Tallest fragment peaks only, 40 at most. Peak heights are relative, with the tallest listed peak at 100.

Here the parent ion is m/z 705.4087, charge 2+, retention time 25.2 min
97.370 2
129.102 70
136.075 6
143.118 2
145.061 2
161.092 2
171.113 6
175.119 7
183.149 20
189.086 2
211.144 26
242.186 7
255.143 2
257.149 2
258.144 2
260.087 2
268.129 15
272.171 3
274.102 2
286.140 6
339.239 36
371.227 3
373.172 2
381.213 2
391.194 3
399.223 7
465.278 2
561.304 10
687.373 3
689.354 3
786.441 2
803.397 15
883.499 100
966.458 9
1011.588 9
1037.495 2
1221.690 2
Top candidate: TSPLKPVSTVQPR, probability 0.99
Calculated mass: 1408.8038 Da; Explained intensity: 67%; Bonds covered: 8 of 12; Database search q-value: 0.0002; Organism: Escherichia coli; Measured neutral mass: 1408.803 Da
Peak labels:
ion	m/z
y1	175.119
y2	272.171
y6	687.373
y7	786.441
y8	883.499
y9	1011.588
b2	189.086
b3	286.140
b4	399.223
y2-NH3	255.143
b3-H2O	268.129
b4-H2O	381.213
b11-NH3++	561.304
a2	161.092
a3	258.144
a4	371.227
internal PL-CO	183.149
internal PL	211.144
internal LK	242.186
internal PLK	339.239
Apparently also in the isolation window: IGSDAYNQGLSER, 2+, precursor 705.33. Ions: b2 171.113, b4 373.172, y3 391.194, y6 689.354, y7 803.397, y8 966.458, y9 1037.495

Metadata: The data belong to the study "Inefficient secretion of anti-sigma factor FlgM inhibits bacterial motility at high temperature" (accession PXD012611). The sample was prepared from Escherichia coli. Experimental condition: run type: fraction series; material: cells; pool: peptides of all growth temperatures (37°C and 42°C); extract: high pH reversed-phase peptide fraction. Enzymatic digestion was performed using trypsin. Mass spectrometer used: Q Exactive.